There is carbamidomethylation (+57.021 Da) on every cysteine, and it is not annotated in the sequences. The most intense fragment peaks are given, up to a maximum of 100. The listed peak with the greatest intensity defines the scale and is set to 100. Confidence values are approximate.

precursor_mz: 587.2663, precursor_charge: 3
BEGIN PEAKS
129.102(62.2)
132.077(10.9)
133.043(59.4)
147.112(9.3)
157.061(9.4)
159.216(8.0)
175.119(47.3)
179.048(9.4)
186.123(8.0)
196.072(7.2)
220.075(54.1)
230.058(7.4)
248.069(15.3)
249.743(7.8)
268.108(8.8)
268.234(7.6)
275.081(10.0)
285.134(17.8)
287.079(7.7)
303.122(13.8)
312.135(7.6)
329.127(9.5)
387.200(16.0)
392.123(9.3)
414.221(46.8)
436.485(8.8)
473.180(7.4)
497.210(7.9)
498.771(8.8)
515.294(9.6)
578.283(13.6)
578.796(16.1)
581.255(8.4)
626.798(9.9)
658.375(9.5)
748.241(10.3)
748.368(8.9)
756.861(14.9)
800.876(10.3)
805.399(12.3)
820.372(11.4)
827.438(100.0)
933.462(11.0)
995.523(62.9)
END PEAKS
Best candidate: CSGSVNCPAPTNKPDR
Confidence: very strong
Could also be: -
Molecular formula: C69H114N24O26S2
Calculated monoisotopic mass: 1758.7778 Da
Mass error: -0.4 ppm
Intensity explained: 64%
Residues whose order the peaks leave open: C1-S2, G3-S4, V5-N6, P8-A9, P10-N12, P14-D15
Marked peaks: y1 175.119, y3 387.200, y4 515.294, y7 827.438, y7^2 414.221, y9 995.523, y10^2 578.283, y14^2 756.861, b2 248.069, b4 392.123, y11-NH3^2 626.798, b2-H2O 230.058, b3-H2O 287.079, b5-H2O 473.180, b7-NH3 748.241, a1 133.043, a2 220.075, prec-H2O^3 581.255, int. NC 275.081, int. CPA 329.127

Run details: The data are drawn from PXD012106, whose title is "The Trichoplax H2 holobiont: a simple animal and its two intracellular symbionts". Sample source (organism): Trichoplax sp. H2. The sample: material: whole animals. Proteins were cut into peptides with trypsin. Acquisition details: instrument Q Exactive, fragmentation HCD.